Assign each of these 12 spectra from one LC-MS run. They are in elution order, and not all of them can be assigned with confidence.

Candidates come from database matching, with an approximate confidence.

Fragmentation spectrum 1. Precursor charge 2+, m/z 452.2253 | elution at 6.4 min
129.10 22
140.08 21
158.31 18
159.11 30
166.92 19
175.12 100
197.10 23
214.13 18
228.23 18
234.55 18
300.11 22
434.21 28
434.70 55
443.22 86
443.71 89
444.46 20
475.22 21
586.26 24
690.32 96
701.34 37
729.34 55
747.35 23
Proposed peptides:
- GRSQNGER 55%
Fragment annotation:
129.10 22 n/a
140.08 21 n/a
158.31 18 n/a
159.11 30 n/a
166.92 19 n/a
175.12 100 y1
197.10 23 b2-17
214.13 18 b2
228.23 18 n/a
234.55 18 n/a
300.11 22 n/a
434.21 28 n/a
434.70 55 n/a
443.22 86 prec-18^2
443.71 89 prec-17^2
444.46 20 n/a
475.22 21 y4
586.26 24 y5-17
690.32 96 y6
701.34 37 a7
729.34 55 b7
747.35 23 n/a

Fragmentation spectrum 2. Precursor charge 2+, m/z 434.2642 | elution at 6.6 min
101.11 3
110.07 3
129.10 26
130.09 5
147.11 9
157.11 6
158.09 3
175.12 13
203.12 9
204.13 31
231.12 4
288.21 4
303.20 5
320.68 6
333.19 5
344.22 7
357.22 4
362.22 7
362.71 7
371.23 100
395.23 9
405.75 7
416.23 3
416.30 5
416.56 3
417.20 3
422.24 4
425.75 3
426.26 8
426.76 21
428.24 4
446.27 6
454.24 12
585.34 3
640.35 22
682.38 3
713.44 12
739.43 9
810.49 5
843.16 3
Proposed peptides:
- KVGHIASR 85%
Fragment annotation:
101.11 3 a1
110.07 3 imm. H
129.10 26 n/a
130.09 5 n/a
147.11 9 n/a
157.11 6 y1-18
158.09 3 y1-17
175.12 13 y1
203.12 9 n/a
204.13 31 n/a
231.12 4 n/a
288.21 4 n/a
303.20 5 n/a
320.68 6 y6^2
333.19 5 y3
344.22 7 n/a
357.22 4 n/a
362.22 7 n/a
362.71 7 n/a
371.23 100 n/a
395.23 9 n/a
405.75 7 n/a
416.23 3 n/a
416.30 5 n/a
416.56 3 n/a
417.20 3 n/a
422.24 4 n/a
425.75 3 prec-17^2
426.26 8 n/a
426.76 21 n/a
428.24 4 n/a
446.27 6 y4
454.24 12 n/a
585.34 3 n/a
640.35 22 y6
682.38 3 n/a
713.44 12 n/a
739.43 9 y7
810.49 5 n/a
843.16 3 n/a

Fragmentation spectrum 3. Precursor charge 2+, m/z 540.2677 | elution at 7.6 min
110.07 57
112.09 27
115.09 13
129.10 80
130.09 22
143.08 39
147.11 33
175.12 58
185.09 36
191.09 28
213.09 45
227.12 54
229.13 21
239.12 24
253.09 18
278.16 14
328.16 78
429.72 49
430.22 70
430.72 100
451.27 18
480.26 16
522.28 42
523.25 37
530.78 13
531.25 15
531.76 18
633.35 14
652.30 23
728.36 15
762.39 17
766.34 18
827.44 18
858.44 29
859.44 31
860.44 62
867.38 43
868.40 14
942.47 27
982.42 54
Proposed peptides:
- HDVAGADAAPR 75%
Fragment annotation:
110.07 57 imm. H
112.09 27 imm. R-17
115.09 13 n/a
129.10 80 n/a
130.09 22 n/a
143.08 39 n/a
147.11 33 n/a
175.12 58 y1
185.09 36 n/a
191.09 28 n/a
213.09 45 n/a
227.12 54 n/a
229.13 21 n/a
239.12 24 n/a
253.09 18 b2
278.16 14 n/a
328.16 78 n/a
429.72 49 n/a
430.22 70 n/a
430.72 100 n/a
451.27 18 n/a
480.26 16 n/a
522.28 42 n/a
523.25 37 n/a
530.78 13 n/a
531.25 15 n/a
531.76 18 prec-17^2
633.35 14 n/a
652.30 23 n/a
728.36 15 y8
762.39 17 n/a
766.34 18 n/a
827.44 18 y9
858.44 29 n/a
859.44 31 n/a
860.44 62 n/a
867.38 43 n/a
868.40 14 n/a
942.47 27 y10
982.42 54 n/a

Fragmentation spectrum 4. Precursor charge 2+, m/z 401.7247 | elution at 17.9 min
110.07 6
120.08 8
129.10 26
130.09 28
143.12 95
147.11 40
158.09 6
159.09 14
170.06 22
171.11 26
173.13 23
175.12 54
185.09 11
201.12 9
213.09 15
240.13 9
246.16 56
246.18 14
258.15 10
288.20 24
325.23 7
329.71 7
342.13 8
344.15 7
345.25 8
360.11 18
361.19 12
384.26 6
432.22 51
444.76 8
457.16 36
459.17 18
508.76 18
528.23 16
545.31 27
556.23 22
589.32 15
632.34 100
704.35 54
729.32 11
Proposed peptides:
- GLSLADAR 90%
Fragment annotation:
110.07 6 n/a
120.08 8 n/a
129.10 26 n/a
130.09 28 n/a
143.12 95 a2
147.11 40 n/a
158.09 6 y1-17
159.09 14 n/a
170.06 22 n/a
171.11 26 b2
173.13 23 int LS-28
175.12 54 y1
185.09 11 n/a
201.12 9 int LS
213.09 15 n/a
240.13 9 b3-18
246.16 56 y2
246.18 14 n/a
258.15 10 b3
288.20 24 n/a
325.23 7 n/a
329.71 7 n/a
342.13 8 n/a
344.15 7 n/a
345.25 8 n/a
360.11 18 n/a
361.19 12 y3
384.26 6 n/a
432.22 51 y4
444.76 8 n/a
457.16 36 n/a
459.17 18 n/a
508.76 18 n/a
528.23 16 n/a
545.31 27 y5
556.23 22 n/a
589.32 15 n/a
632.34 100 y6
704.35 54 n/a
729.32 11 n/a

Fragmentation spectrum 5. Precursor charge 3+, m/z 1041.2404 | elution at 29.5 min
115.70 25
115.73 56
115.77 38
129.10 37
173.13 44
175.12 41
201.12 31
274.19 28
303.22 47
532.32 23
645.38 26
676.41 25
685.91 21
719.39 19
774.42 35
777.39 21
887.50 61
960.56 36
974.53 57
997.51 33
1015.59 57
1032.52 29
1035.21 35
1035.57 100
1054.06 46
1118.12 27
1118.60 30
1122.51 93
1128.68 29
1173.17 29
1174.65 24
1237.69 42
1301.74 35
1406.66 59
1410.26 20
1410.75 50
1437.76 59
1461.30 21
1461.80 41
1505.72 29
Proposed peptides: not identified

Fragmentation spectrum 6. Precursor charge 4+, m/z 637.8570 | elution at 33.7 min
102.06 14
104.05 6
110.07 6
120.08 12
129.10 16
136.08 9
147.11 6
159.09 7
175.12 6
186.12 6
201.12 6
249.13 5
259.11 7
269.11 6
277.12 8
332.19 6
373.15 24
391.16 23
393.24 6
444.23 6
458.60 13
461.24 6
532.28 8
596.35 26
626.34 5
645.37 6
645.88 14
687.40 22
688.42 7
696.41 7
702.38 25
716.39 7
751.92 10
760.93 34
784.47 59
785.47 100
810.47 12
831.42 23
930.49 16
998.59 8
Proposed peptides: unknown

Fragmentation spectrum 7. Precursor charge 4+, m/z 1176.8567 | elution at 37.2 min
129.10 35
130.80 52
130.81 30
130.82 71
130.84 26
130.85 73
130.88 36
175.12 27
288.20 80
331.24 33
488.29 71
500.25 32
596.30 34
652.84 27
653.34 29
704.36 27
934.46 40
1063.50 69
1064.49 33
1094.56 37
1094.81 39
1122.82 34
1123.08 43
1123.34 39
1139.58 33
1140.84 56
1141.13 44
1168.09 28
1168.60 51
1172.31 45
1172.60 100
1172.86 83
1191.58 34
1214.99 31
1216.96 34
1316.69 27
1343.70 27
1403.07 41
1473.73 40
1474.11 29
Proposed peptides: no peptide assigned

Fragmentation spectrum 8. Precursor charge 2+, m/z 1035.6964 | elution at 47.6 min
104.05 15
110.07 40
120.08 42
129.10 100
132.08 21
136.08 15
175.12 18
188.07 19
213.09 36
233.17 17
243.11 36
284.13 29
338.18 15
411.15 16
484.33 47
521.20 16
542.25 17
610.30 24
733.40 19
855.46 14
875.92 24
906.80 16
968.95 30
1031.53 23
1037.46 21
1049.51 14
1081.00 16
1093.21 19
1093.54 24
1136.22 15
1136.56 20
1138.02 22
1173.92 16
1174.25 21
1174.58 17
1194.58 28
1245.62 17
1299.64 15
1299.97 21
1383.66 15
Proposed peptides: unidentified

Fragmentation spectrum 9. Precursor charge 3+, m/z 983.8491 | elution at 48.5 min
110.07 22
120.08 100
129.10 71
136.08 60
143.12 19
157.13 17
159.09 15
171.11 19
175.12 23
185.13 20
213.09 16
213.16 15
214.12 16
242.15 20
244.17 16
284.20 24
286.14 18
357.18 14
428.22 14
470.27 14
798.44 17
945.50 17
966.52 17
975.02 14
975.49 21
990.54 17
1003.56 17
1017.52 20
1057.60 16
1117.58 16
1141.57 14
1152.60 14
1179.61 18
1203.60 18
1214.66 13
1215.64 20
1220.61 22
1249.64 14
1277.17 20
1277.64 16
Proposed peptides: no reliable match

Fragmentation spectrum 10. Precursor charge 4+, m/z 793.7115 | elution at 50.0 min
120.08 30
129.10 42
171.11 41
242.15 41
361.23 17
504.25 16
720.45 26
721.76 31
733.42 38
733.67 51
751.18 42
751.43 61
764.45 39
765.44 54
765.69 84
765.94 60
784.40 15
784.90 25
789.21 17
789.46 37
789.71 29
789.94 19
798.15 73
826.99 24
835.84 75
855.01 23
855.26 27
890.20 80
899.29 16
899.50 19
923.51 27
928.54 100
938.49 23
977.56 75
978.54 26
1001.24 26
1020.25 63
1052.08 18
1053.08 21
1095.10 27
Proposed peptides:
- LGAFDYLTKPLRLEDLLEKLREAGALAR 90%
Fragment annotation:
120.08 30 imm. F
129.10 42 n/a
171.11 41 b2
242.15 41 b3
361.23 17 n/a
504.25 16 b5
720.45 26 y13^2
721.76 31 y19^3
733.42 38 y25^4
733.67 51 y25^4 13C
751.18 42 y26^4
751.43 61 y26^4 13C
764.45 39 y20^3
765.44 54 y27^4
765.69 84 y27^4 13C
765.94 60 y27^4 13C2
784.40 15 n/a
784.90 25 n/a
789.21 17 prec-18^4
789.46 37 prec-17^4
789.71 29 prec-17^4 13C
789.94 19 n/a
798.15 73 y21^3
826.99 24 n/a
835.84 75 y22^3
855.01 23 n/a
855.26 27 n/a
890.20 80 y23^3
899.29 16 n/a
899.50 19 n/a
923.51 27 b16^2
928.54 100 y24^3
938.49 23 n/a
977.56 75 y25^3
978.54 26 n/a
1001.24 26 y26^3
1020.25 63 y27^3
1052.08 18 n/a
1053.08 21 n/a
1095.10 27 n/a

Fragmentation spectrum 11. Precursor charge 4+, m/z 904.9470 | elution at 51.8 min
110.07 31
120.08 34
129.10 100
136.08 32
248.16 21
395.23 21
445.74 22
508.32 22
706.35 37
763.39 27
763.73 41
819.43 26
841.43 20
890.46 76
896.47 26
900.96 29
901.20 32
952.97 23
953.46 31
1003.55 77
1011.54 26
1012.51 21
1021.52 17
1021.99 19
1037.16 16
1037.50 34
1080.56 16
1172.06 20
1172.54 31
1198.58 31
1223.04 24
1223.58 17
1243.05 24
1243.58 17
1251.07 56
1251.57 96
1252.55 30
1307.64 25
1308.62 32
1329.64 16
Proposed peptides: no reliable match

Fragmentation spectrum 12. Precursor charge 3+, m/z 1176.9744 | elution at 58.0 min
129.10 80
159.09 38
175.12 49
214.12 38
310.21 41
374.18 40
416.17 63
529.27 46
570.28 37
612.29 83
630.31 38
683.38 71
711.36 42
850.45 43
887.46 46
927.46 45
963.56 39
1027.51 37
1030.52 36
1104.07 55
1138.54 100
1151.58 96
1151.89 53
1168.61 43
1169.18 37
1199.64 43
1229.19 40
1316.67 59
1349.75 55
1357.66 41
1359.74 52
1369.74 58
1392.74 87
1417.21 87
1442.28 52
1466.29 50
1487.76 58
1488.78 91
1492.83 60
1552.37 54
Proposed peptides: no confident match

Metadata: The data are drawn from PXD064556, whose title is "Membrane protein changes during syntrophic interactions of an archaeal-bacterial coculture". The study covers Nitratidesulfovibrio vulgaris str. Hildenborough and Methanococcus maripaludis S2. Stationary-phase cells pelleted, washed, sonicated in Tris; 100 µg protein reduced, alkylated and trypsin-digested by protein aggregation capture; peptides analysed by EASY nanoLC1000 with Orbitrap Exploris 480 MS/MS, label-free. Recorded for this sample: material: whole cells; medium: CCMA medium, anaerobic, 37 °C; time: stationary phase. For digestion, trypsin was used. Setup: Orbitrap Exploris 480, HCD.